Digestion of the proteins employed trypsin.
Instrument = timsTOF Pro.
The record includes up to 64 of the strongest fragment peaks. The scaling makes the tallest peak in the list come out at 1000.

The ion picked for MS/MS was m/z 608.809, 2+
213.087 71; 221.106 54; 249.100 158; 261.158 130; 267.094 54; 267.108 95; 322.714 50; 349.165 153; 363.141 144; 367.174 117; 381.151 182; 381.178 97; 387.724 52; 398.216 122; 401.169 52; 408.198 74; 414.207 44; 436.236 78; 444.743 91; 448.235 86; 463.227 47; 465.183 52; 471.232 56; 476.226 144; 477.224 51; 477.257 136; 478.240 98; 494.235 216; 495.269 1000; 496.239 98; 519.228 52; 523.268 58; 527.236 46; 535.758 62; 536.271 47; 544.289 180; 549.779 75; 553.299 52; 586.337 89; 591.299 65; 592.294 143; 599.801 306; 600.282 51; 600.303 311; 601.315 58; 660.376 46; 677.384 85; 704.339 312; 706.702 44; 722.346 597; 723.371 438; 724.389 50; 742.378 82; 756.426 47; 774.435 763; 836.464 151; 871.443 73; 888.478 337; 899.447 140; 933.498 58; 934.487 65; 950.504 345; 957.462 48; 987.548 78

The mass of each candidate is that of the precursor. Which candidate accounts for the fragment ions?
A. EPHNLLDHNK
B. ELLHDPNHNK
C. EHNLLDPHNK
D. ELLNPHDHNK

EHNLLDPHNK, listed as C.

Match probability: 0.99
Annotation: {"495.269": "y4", "722.346": "b6", "723.371": "y6", "950.504": "y8", "704.339": "b6-H2O", "600.303": "parent-NH3^2+", "599.801": "parent-H2O^2+", "494.235": "b4", "381.151": "b3", "544.289": "y9^2+", "249.100": "b2-H2O", "349.165": "internal-PHN", "836.464": "y7", "363.141": "b3-H2O", "476.226": "b4-H2O", "592.294": "y5-H2O", "477.257": "y4-H2O", "261.158": "y2", "398.216": "y3", "478.240": "y4-NH3", "267.108": "b2", "213.087": "internal-DP", "535.758": "b9^2+", "463.227": "internal-LDPH", "527.236": "b9-NH3^2+"}